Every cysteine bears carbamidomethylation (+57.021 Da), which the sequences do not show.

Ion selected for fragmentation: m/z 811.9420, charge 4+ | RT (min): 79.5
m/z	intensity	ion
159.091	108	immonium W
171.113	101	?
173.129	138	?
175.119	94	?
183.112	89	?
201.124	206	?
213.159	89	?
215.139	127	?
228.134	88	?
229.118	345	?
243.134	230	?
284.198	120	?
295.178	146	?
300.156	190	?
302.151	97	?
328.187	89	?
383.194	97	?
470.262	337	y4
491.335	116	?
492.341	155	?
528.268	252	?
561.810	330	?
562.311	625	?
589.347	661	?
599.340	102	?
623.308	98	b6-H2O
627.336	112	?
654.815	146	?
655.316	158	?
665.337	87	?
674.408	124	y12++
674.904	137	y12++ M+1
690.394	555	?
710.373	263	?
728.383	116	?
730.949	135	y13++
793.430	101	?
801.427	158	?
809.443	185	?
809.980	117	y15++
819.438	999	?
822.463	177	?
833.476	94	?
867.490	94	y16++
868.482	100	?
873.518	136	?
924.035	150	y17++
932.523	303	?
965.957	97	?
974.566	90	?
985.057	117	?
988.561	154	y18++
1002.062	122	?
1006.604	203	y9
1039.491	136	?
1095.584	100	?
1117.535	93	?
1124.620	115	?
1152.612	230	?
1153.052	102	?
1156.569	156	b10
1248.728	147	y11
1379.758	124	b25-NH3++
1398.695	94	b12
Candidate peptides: {"(-17.03)-QSVETLKSWNIELDSALVEIPARVLPPEK": "high"}
Formula: C147H238N36O46; Calculated monoisotopic mass: 3243.7391 Da; Cleavages seen: 10 of 28; Protein: Protein aubergine (aub, O76922); Residues: 432-460; Taxon: Drosophila melanogaster; Neutral mass: 3243.739 Da

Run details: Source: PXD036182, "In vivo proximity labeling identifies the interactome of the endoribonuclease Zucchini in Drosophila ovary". Species of origin: Drosophila melanogaster. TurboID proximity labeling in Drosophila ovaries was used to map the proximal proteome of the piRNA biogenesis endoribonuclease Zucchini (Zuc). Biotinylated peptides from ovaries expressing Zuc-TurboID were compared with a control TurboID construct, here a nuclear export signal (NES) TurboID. Proteolysis: trypsin. The instrument in this experiment was Orbitrap Eclipse; ions were fragmented by HCD.